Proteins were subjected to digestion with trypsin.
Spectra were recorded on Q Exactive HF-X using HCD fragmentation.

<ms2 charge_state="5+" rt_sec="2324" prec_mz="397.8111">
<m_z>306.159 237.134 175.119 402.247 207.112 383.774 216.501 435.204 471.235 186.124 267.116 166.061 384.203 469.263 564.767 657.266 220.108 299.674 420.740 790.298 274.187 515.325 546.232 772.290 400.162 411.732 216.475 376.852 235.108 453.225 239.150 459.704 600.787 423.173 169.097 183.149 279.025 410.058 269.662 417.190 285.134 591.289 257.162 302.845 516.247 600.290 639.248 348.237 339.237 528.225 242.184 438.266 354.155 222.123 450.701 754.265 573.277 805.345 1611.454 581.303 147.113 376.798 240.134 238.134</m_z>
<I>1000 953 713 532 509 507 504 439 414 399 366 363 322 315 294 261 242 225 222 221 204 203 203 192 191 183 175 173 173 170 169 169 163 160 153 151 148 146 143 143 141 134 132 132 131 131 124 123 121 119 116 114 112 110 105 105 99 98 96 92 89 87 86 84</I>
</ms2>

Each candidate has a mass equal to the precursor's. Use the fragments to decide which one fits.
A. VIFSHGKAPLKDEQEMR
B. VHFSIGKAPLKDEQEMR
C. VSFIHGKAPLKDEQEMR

Result: B, VHFSIGKAPLKDEQEMR. The b and y ions that match come to 6 for A, 8 for B and 6 for C.

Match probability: 99%
Annotation:
AP internal	169.097
y1+	175.119
GK internal	186.124
FS-CO internal	207.112
FS internal	235.108
b2+	237.134
LK internal	242.184
GKA internal	257.162
HF internal	285.134
y2+	306.159
PLK internal	339.237
b3+	384.203
b8-H2O++	411.732
y3-H2O+	417.190
b8++	420.740
y3+	435.204
b4-H2O+	453.225
y7-NH3++	459.704
b9++	469.263
b4+	471.235
y8-NH3++	516.247
y4-NH3+	546.232
y9-NH3++	564.767
y10-NH3++	600.290
y10-NH3++ iso1	600.787
y6-NH3+	790.298